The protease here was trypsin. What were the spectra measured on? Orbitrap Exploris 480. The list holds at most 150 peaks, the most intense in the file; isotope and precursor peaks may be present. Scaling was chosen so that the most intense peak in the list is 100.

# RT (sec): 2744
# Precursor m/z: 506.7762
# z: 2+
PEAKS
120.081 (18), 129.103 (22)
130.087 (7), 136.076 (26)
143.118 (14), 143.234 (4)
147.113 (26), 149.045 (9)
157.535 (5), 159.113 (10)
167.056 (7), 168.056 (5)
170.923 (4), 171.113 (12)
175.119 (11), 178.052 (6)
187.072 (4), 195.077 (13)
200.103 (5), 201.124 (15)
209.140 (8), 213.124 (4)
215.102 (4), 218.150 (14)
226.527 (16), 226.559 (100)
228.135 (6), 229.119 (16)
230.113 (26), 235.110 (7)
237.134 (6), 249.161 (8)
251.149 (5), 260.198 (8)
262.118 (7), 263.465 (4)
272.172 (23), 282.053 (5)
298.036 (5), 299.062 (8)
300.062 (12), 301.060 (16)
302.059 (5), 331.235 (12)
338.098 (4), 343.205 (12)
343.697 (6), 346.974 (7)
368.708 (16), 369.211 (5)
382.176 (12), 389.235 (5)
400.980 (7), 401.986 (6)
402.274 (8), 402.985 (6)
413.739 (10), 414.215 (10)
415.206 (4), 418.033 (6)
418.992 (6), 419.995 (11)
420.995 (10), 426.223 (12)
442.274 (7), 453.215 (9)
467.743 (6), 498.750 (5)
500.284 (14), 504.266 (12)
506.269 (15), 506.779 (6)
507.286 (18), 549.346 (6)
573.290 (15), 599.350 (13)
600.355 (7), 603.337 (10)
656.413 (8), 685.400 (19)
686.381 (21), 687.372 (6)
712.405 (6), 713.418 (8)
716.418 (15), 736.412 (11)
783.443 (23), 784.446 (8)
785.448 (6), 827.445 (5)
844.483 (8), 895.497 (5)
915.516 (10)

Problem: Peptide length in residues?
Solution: The peptide is 9 residues long.

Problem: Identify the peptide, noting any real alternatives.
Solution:
1. TQAYFALAK [firm, 99%]

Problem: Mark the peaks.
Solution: 147.11 = y1, 218.15 = y2, 331.24 = y3, 402.27 = y4, 549.35 = y5, 712.41 = y6, 783.44 = y7, 230.11 = b2, 129.10 = y1-H2O, 130.09 = y1-NH3, 201.12 = y2-NH3, 506.78 = precursor++, 120.08 = imm. F, 136.08 = imm. Y, 784.45 = y7 M+1, 785.45 = y7 M+2

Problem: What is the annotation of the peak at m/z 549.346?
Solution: The ion at m/z 549.346 is y5, corresponding to the last 5 residues (FALAK), charge 1+.